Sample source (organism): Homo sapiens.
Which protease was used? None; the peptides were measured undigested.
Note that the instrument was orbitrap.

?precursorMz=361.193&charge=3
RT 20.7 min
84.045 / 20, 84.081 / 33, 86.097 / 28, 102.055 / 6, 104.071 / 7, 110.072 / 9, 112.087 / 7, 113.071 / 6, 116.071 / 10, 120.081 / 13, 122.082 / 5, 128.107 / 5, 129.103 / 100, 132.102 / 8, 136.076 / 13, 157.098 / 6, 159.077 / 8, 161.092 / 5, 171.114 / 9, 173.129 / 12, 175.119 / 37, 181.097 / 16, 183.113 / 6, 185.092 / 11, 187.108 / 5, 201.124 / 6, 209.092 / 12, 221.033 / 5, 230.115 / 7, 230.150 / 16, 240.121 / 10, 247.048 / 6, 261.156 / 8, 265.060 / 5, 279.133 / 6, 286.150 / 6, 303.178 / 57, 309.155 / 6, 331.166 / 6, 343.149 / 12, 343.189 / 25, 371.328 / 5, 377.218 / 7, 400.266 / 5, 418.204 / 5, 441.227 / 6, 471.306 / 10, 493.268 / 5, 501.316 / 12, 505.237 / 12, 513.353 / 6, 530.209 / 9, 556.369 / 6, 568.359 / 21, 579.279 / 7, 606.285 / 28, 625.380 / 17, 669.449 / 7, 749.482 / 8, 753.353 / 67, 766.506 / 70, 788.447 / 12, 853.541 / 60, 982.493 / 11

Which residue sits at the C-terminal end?
Arginine, i.e. R.

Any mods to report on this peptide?
Nope.

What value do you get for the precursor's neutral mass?
1080.557 Da = 3 × (m/z − 1.00728).

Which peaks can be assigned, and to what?
175.12 -> y1, 303.18 -> y2, 418.20 -> y3, 505.24 -> y4, 606.29 -> y5, 753.35 -> y6, 441.23 -> y7^2+, 982.49 -> y8, 201.12 -> b2, 286.15 -> y2-17, 183.11 -> b2-18, 173.13 -> a2, 377.22 -> internal TKF, 84.05 -> immonium Q-17, 84.08 -> immonium K-17, 112.09 -> immonium R-17, 120.08 -> immonium F

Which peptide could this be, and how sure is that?
VTKFTSDQR
Reliability: high
Lower-ranked matches: none

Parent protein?
Centrosomal protein of 170 kDa (CEP170, Q5SW79), residues 298 to 306.